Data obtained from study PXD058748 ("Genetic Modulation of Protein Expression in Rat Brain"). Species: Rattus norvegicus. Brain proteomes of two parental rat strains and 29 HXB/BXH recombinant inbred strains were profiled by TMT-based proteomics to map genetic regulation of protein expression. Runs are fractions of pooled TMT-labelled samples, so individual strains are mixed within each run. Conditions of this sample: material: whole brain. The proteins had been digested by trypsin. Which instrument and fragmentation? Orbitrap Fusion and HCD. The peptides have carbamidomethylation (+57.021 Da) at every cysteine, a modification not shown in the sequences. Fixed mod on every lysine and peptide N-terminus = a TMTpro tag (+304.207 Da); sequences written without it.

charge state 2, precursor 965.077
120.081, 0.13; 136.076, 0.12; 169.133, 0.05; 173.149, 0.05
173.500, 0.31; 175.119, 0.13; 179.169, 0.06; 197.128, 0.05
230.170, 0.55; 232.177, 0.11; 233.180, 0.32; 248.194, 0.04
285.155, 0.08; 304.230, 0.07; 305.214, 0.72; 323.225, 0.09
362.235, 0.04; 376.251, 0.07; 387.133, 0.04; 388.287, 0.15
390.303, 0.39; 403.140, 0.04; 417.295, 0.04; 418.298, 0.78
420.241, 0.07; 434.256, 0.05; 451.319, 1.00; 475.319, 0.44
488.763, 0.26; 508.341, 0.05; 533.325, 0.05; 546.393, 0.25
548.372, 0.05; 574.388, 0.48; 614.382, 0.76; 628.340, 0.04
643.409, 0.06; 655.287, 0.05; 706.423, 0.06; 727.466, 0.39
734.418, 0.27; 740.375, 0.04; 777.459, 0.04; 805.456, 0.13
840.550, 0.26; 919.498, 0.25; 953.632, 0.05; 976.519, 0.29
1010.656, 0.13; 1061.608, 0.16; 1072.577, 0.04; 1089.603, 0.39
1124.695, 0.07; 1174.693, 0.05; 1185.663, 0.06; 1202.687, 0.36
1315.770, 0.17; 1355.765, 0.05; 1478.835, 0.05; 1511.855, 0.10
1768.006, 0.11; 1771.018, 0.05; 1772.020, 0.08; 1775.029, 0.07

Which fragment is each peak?
y1 at 451.32, y2 at 614.38, y3 at 727.47, y4 at 840.55, y5 at 953.63, y6 at 1010.66, y7 at 1124.70, y9 at 1355.77, y11 at 1511.86, b1 at 418.30, b2 at 475.32, b3 at 574.39, b4 at 734.42, b5 at 805.46, b6 at 919.50, b7 at 976.52, b8 at 1089.60, b9 at 1202.69, b10 at 1315.77, b11 at 1478.84, b8-NH3 at 1072.58, b9-NH3 at 1185.66, a1 at 390.30, a3 at 546.39, a4 at 706.42, a5 at 777.46, a8 at 1061.61, a9 at 1174.69, NGL internal at 285.16, CANG internal at 403.14, Y immonium at 136.08, tag ion at 305.21

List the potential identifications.
LGVCANGLLIYK
Confidence: 99%

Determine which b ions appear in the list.
b1, b2, b3, b4, b5, b6, b7, b8, b9, b10 and b11.

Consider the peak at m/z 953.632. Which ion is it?
The ion observed at m/z 953.632 is y5. It represents the last 5 residues (LLIYK), charge 1+.